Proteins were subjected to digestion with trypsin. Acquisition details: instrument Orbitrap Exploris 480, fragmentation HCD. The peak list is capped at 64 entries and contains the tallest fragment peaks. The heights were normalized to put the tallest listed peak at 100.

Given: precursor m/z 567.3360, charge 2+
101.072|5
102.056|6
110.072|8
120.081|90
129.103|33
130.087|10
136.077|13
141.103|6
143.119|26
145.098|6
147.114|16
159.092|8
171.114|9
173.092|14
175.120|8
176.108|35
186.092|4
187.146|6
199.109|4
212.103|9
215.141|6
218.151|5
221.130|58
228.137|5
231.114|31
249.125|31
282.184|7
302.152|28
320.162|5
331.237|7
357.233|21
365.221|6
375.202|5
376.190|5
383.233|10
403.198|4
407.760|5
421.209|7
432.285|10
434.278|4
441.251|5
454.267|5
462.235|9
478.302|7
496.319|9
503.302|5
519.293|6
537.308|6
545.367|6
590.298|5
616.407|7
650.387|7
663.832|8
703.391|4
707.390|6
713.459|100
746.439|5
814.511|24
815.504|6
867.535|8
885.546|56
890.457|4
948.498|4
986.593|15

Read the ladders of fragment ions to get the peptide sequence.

The precursor sits at m/z 567.3360 with charge 2+, so the neutral mass is 1132.657 Da.

We read the y series from the C-terminus, starting from water plus a proton (19.018):
y1 147.114: +128.096 = K
y2 218.151: +71.037 = A
y3 331.237: +113.086 = L/I
y4 432.285: +101.048 = T
y5 545.367: +113.082 = L/I
y6 616.407: +71.040 = A
y7 713.459: +97.052 = P
y8 814.511: +101.052 = T
y9 885.546: +71.035 = A
y10 986.593: +101.047 = T
MH+ exceeds the last y ion by 147.07, corresponding to F

b series, read from the N-terminus, beginning at a proton (1.007):
b2 249.125: +248.118 = a mass that would fit F + T
b3 320.162: +71.037 = A
b4 421.209: +101.047 = T

It matches FTATPALTLAK, which is 1132.649 Da by calculation. Note that the steps do not separate L from I.

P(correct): 99%
Peak identities: y1 at 147.114; y2 at 218.151; y3 at 331.237; y4 at 432.285; y5 at 545.367; y6 at 616.407; y7 at 713.459; y7++ at 357.233; y8 at 814.511; y8++ at 407.760; y9 at 885.546; y10 at 986.593; b2 at 249.125; b3 at 320.162; b4 at 421.209; y1-H2O at 129.103; y1-NH3 at 130.087; y9-H2O at 867.535; b2-H2O at 231.114; b3-H2O at 302.152; b4-H2O at 403.198; a2 at 221.130; internal TA-CO at 145.098; internal TP-CO at 171.114; internal TA at 173.092; internal LT-CO at 187.146; internal TP at 199.109; internal LT at 215.141; internal PAL at 282.184; internal TPAL at 383.233; internal PALTL at 496.319; Imm-F at 120.081